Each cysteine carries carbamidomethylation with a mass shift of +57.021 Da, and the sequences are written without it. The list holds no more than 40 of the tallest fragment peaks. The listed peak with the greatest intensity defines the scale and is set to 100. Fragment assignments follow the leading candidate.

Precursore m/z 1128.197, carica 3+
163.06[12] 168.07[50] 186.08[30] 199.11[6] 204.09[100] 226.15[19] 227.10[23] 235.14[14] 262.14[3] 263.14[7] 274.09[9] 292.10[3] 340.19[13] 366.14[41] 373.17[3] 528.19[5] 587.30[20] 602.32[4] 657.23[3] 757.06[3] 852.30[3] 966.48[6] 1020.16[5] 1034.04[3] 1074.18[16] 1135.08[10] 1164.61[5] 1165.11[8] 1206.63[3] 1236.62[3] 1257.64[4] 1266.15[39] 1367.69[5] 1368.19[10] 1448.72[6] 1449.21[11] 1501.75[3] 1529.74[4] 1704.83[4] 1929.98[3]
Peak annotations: 262.14 y2 | 587.30 y5 | 1501.75 y14 | 263.14 b2 | 602.32 b5 | 1034.04 b19^2 | 373.17 y3-H2O | 235.14 a2 | 168.07 ox HexNAc-2H2O | 186.08 ox HexNAc-H2O | 204.09 ox HexNAc | 366.14 ox HexHexNAc | 528.19 ox Hex2HexNAc | 1020.16 Y4^3 | 1074.18 Y5^3 | 1164.61 Y0^2 | 1266.15 Y1^2 | 1367.69 Y2^2 | 1448.72 Y3^2 | 1529.74 Y4^2 | 199.11 int. PE-CO | 226.15 int. PK | 227.10 int. PE | 340.19 int. PEL | 1165.11 Y0^2 M+1 | 1368.19 Y2^2 M+1 | 1449.21 Y3^2 M+1
Peptide matches: {"VYPELPKPSISSNNSKPVEDK, glycosylated (about 1054 Da of glycan, composition uncertain)": "strong"}

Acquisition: The digesting enzyme was trypsin. Fragmentation was done with HCD.